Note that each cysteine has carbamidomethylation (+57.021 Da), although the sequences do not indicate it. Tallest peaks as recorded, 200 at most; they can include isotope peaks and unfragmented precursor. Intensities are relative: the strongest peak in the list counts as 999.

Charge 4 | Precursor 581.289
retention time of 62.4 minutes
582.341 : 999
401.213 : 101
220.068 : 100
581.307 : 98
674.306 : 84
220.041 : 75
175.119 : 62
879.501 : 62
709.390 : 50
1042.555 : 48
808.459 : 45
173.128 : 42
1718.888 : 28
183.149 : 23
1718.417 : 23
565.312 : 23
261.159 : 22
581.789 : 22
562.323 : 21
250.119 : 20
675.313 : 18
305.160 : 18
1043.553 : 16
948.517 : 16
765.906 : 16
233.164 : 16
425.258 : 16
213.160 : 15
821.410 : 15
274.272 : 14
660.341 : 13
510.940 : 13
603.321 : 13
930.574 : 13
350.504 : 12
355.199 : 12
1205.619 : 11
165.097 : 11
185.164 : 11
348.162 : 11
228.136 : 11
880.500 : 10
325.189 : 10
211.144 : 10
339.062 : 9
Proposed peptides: {"M(ox)SLNTETPLNYYAVFHHLR": 0.99}
Modified residues: oxidation on M1 | Matched intensity: 18% | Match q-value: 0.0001 | Source protein: 2-hydroxyacyl-CoA lyase (Hacl, Q7K3B7) | Residues: 357-375 | Organism: Drosophila melanogaster | Precursor neutral mass: 2321.127 Da | Order not fixed by the main ion series: M1-L3, N4-L9, H17-L18
Assignments:
175.119,y1
325.189,internal PLN
348.162,b3
355.199,y5++
425.258,y3
562.323,y4
603.321,y9++
660.341,y10++
709.390,y5
808.459,y6
879.501,y7
880.500,y7 iso1
1042.555,y8
1043.553,y8 iso1
1205.619,y9

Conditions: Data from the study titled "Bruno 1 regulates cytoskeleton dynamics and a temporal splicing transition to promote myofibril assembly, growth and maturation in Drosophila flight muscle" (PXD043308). This one is from Drosophila melanogaster. Sample conditions: material: flight muscle. The digest was prepared with trypsin. MS instrument: Q Exactive HF | fragmentation: HCD.